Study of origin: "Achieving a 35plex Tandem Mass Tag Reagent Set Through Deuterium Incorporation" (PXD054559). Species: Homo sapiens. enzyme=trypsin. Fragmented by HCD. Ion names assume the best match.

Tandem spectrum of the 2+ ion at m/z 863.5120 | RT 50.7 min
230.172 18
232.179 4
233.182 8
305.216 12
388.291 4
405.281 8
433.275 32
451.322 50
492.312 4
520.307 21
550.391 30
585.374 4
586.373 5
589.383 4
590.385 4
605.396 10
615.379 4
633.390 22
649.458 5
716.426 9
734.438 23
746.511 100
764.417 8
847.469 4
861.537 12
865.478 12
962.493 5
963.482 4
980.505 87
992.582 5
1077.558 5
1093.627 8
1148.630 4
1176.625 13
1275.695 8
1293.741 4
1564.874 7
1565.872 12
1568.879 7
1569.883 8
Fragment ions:
y1 +K(tmtpro): 451.322
y2 +V: 550.391
y3 +V: 649.458
y4 +P: 746.511
y5 +D: 861.537
y6 +M: 992.582
y7 +T: 1093.627
y9 +SL: 1293.741
b1 +(tmtpro)-Q: 433.275
b2 +S: 520.307
b3 +L: 633.390
b4 +T: 734.438
b5 +M: 865.478
b6 +D: 980.505
b7 +P: 1077.558
b8 +V: 1176.625
b9 +V: 1275.695
b3-H2O: 615.379
b4-H2O: 716.426
b5-H2O: 847.469
b6-H2O: 962.493
b6-NH3: 963.482
a1: 405.281
a2: 492.312
a3: 605.396
a8: 1148.630
cleaved tag: 305.216
Ranked matches:
  (tmtpro)-QSLTMDPVVK(tmtpro) 0.90
PTMs: a TMTpro tag on the N-terminus and a TMTpro tag on K10; Formula: C64[13C]14H134N14[15N]4O22S; Protein's organism: Homo sapiens; Precursor neutral mass: 1725.009 Da